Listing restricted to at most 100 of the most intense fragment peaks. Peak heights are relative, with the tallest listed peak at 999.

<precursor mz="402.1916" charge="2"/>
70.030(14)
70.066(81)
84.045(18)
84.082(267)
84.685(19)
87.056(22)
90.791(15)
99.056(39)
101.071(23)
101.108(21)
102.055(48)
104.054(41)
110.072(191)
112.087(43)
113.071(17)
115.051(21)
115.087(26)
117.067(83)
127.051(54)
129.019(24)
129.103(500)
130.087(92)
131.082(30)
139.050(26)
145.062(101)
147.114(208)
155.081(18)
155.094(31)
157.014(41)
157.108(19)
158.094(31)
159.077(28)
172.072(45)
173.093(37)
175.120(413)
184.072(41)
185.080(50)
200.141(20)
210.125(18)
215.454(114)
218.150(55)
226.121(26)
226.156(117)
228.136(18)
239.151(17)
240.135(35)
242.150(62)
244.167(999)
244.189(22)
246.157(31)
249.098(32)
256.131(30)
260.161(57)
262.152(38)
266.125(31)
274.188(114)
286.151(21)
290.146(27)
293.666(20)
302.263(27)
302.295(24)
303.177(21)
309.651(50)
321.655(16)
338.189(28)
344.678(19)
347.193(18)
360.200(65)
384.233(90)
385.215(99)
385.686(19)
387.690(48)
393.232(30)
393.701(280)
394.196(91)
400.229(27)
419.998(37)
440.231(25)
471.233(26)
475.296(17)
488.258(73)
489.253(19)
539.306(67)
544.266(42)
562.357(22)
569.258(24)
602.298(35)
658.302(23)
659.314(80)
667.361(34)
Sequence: GSGNQNAR (0.99)
Mods: none; Cleavages seen: 6 of 7; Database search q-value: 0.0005; From protein: RRM domain-containing protein (Esi_0174_0047, D8LGN3); Protein positions: 145-152; Species: Ectocarpus siliculosus; Measured neutral mass: 802.369 Da; Order not fixed by the main ion series: G1-S2
Annotation:
* 84.045 = immonium Q-NH3
* 87.056 = immonium N
* 101.071 = immonium Q
* 112.087 = immonium R-NH3
* 117.067 = a2
* 127.051 = b2-H2O
* 145.062 = b2
* 157.108 = y1-H2O
* 158.094 = y1-NH3
* 175.120 = y1
* 184.072 = b3-H2O
* 246.157 = y2
* 321.655 = y6-NH3++
* 360.200 = y3
* 471.233 = y4-NH3
* 488.258 = y4
* 602.298 = y5
* 659.314 = y6

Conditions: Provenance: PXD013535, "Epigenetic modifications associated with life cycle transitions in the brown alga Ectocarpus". organism=Ectocarpus siliculosus. Histones acid-extracted from isolated nuclei, TCA-precipitated, separated on 14% SDS-PAGE; bands excised and digested with trypsin/LysC (or chymotrypsin, ArgC, elastase); nanoLC-MS/MS on Q Exactive HF-X or TripleTOF 6600, Mascot search. Sample conditions: strain: Ec32; material: histones from isolated nuclei; extract: acid-extracted histones, SDS-PAGE gel band, protease digest. The sample was digested using trypsin. MS/MS on Q Exactive HF-X, fragmentation by HCD.